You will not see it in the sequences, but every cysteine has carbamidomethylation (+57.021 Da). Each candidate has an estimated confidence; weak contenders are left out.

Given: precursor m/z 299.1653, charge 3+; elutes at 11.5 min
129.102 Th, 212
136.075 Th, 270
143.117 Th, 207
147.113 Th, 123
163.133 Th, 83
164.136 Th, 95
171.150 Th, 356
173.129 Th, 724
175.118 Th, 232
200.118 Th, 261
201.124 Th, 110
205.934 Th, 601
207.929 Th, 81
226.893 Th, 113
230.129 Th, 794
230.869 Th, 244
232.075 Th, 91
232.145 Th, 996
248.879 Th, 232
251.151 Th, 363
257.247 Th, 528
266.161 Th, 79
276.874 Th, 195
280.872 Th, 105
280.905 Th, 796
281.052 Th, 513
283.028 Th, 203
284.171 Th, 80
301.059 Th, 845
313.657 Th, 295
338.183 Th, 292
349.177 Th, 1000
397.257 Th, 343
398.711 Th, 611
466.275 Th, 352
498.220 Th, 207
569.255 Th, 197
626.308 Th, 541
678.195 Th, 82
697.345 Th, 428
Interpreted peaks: {"y1 +K": 147.113, "y3 +YR": 466.275, "y4 +C": 626.308, "y4++": 313.657, "y5 +A": 697.345, "y5++": 349.177, "y6++ +V": 398.711, "y1-H2O": 129.102, "a2": 171.150, "Imm-Y": 136.075}
Peptide candidates: {"VVACYRK": 0.99}
Modified residues: only the fixed ones; Error: -0.5 ppm; Source protein: Large ribosomal subunit protein uL24 (rpl26, Q54QM8); Position in protein: 69-75; Species: Dictyostelium discoideum; Order not shown by the fragments: Y5-R6

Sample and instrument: Sampled organism(s): Dictyostelium discoideum. Experimental condition: strain: AX3; genotype: wild type; treatment: immunoprecipitation with anti-O-Ser-fucose antibody; extract: anti-FOS immunoprecipitate. The sample was digested using trypsin. Instrument = Q Exactive Plus; fragmentation = HCD.